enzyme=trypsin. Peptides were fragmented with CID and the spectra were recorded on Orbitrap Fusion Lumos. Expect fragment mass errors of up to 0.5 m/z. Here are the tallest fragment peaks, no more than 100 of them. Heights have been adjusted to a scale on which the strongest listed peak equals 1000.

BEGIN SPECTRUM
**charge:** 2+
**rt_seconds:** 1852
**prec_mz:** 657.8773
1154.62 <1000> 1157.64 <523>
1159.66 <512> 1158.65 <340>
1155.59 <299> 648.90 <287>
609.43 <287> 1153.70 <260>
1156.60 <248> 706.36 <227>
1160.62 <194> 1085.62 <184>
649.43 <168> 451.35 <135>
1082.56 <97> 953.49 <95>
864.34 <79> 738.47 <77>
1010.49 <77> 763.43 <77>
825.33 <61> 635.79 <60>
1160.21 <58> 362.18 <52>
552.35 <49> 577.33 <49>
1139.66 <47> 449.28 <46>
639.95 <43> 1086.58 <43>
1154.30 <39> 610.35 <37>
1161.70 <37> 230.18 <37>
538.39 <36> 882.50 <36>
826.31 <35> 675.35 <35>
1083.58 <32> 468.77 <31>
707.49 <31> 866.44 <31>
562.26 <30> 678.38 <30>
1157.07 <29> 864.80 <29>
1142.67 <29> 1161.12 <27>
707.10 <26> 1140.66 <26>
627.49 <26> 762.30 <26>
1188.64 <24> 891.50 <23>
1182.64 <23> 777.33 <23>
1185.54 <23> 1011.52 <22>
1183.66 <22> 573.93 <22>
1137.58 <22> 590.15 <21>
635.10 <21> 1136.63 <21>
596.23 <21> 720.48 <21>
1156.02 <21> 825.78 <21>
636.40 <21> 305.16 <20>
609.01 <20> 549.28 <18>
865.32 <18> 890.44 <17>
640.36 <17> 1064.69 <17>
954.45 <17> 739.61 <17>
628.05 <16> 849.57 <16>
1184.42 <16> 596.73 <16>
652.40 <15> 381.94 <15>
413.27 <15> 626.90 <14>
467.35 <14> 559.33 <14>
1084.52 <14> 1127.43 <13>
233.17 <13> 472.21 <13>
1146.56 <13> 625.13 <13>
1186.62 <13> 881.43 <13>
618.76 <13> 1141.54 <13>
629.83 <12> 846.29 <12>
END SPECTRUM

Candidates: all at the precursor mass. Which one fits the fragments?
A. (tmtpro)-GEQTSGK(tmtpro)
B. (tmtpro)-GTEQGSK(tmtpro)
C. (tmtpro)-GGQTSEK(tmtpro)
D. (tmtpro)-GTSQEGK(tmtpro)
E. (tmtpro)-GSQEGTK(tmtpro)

(tmtpro)-GSQEGTK(tmtpro), labeled E. b and y ions matched in the spectrum: 5 for A, 7 for B, 4 for C, 5 for D and 12 for E.

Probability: 99%
Assigned peaks: b1+ (362.18) | b2+ (449.28) | y1+ (451.35) | y2+ (552.35) | b3+ (577.33) | y3+ (609.43) | y3+ 13C (610.35) | precursor-H2O++ (648.90) | a4+ (678.38) | b4+ (706.36) | y4-H2O+ (720.48) | y4+ (738.47) | y4+ 13C (739.61) | b5+ (763.43) | b6+ (864.34) | y5+ (866.44) | y6+ (953.49) | y6+ 13C (954.45)